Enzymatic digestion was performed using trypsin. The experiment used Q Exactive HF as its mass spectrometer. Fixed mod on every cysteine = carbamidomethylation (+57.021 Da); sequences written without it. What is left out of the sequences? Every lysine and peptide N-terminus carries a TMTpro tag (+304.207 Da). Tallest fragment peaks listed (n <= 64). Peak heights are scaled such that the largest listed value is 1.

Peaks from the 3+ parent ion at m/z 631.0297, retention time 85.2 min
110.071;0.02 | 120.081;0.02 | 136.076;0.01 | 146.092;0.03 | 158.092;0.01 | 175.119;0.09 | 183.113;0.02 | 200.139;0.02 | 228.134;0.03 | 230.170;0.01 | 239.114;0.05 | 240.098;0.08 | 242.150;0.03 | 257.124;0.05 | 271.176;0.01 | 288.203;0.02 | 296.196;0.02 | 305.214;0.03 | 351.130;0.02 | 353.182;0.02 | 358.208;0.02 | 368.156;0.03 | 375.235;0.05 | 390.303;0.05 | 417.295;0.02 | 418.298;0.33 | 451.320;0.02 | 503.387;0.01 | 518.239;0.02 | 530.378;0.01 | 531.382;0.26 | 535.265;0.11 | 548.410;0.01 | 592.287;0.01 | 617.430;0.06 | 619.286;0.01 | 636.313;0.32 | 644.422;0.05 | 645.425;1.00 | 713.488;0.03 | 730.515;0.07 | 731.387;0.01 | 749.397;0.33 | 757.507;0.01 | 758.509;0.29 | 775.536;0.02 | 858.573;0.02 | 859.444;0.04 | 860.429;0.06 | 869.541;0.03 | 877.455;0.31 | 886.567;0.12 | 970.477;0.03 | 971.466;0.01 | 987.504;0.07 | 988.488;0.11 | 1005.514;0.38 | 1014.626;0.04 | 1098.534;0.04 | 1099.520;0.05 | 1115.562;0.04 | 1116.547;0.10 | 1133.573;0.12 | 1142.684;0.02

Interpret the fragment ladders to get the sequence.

Given a precursor m/z of 631.0297 and a charge of 3+, the neutral mass equals 1890.067 Da.

y-ion ladder, read starting at the C-terminus, from H2O plus a proton (19.018):
y1 175.119: +156.101 = R
y2 288.203: +113.084 = L/I
y3 375.235: +87.032 = S
y4 535.265: +160.030 = C(+57.02)
y5 636.313: +101.048 = T
y6 749.397: +113.084 = L/I
y7 877.455: +128.058 = Q
y8 1005.514: +128.059 = Q
y9 1133.573: +128.059 = Q
Taking the last y ion from MH+ leaves 757.50 = an open gap

b series, N-terminal end first, starting from the mass of a proton (1.007):
b1 418.298: +417.291 = L/I with the terminal +304.21
b2 531.382: +113.084 = L/I
b3 645.425: +114.043 = N
b4 758.509: +113.084 = L/I
b5 886.567: +128.058 = Q
b6 1014.626: +128.059 = Q
b7 1142.684: +128.058 = Q

Match = LLNIQQQLTCSLR, mass (calc.) = 1890.068 Da. The steps do not tell L from I, so the letters chosen there are not shown by the ladders.

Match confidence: almost certain
Marked peaks: 175.119 y1 | 288.203 y2 | 375.235 y3 | 535.265 y4 | 636.313 y5 | 749.397 y6 | 877.455 y7 | 1005.514 y8 | 1133.573 y9 | 418.298 b1 | 531.382 b2 | 645.425 b3 | 758.509 b4 | 886.567 b5 | 1014.626 b6 | 1142.684 b7 | 158.092 y1-NH3 | 271.176 y2-NH3 | 358.208 y3-NH3 | 518.239 y4-NH3 | 619.286 y5-NH3 | 731.387 y6-H2O | 859.444 y7-H2O | 860.429 y7-NH3 | 987.504 y8-H2O | 988.488 y8-NH3 | 1115.562 y9-H2O | 1116.547 y9-NH3 | 869.541 b5-NH3 | 390.303 a1 | 503.387 a2 | 617.430 a3 | 730.515 a4 | 858.573 a5 | 200.139 int(LN-CO) | 228.134 int(LN) | 242.150 int(IQ) | 257.124 int(QQ) | 305.214 whole tag